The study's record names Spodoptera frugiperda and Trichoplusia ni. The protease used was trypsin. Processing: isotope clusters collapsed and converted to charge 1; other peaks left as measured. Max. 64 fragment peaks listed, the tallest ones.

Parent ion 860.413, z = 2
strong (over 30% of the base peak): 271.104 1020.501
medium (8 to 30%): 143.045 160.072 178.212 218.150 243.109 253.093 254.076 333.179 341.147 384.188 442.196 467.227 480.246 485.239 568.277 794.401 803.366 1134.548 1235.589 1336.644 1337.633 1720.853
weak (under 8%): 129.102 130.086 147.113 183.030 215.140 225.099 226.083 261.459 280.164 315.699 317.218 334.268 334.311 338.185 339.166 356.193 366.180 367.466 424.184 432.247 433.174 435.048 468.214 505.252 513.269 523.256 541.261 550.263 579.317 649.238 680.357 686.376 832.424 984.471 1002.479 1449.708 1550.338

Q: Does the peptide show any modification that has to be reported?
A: Yes, list formylation on the N-terminus.

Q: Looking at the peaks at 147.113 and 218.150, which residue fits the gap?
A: Subtraction gives 71.037, which matches the residue mass of alanine (A) (71.037).

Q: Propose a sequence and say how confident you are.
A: (fo)-NQLTTNPENTVFDAK - 0.85 / anything else - 0.15

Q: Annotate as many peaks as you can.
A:
* 129.102 = y1-H2O
* 130.086 = y1-NH3
* 143.045 = b1
* 147.113 = y1
* 215.140 = int(LT)
* 218.150 = y2
* 243.109 = a2
* 253.093 = b2-H2O
* 254.076 = b2-NH3
* 271.104 = b2
* 333.179 = y3
* 341.147 = int(NPE)
* 356.193 = a3
* 366.180 = b3-H2O
* 384.188 = b3
* 442.196 = int(TNPE)
* 467.227 = b4-H2O
* 468.214 = b4-NH3
* 480.246 = y4
* 485.239 = b4
* 541.261 = int(PENTV)
* 568.277 = b5-H2O
* 579.317 = y5
* 680.357 = y6
* 794.401 = y7
* 1002.479 = y9-H2O
* 1020.501 = y9
* 1134.548 = y10
* 1235.589 = y11
* 1336.644 = y12
* 1449.708 = y13

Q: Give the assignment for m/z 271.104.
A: The ion observed at m/z 271.104 is b2. It represents the first 2 residues (NQ), charge 1+.

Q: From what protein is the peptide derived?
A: Endoplasmic reticulum chaperone BIP (SFRICE016243.2, A0A2H1WX17, Spodoptera frugiperda), residues 85 to 99 (shared; other genes: 4).